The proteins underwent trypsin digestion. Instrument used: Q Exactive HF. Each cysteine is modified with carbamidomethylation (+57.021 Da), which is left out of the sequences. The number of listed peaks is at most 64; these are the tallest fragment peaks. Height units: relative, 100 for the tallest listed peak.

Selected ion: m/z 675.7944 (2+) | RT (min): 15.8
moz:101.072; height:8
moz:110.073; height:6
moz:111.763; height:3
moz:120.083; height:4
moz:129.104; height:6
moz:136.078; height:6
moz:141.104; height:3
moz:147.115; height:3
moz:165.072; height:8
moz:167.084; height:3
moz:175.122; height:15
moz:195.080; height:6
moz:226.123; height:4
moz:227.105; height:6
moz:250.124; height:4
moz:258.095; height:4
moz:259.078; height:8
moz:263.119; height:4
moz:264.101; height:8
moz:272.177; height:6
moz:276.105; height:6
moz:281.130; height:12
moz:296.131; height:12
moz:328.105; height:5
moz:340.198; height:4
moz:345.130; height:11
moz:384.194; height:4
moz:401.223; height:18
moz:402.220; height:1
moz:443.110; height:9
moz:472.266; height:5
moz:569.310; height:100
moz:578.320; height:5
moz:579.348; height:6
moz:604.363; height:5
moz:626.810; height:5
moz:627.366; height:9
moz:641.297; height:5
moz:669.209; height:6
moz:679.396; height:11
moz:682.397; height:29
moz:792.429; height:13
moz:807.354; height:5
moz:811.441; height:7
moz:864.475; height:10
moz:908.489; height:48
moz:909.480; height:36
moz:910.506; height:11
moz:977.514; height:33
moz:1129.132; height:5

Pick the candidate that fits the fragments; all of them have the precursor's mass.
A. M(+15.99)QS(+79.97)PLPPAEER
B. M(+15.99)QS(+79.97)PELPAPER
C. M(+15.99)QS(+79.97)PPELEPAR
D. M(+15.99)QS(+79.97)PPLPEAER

Answer: B
Totals of matched b and y ions: 3 for A, 5 for B, 3 for C and 3 for D.

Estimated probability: 99%
Fragment ions:
101.072,immonium Q
175.122,y1
227.105,int PE
258.095,b2-H2O
259.078,b2-NH3
276.105,b2
345.130,b3-H3PO4
384.194,y3-NH3
401.223,y3
443.110,b3
569.310,y5
626.810,p-H3PO4²⁺
669.209,b5
682.397,y6
811.441,y7
908.489,y8
977.514,y9-H3PO4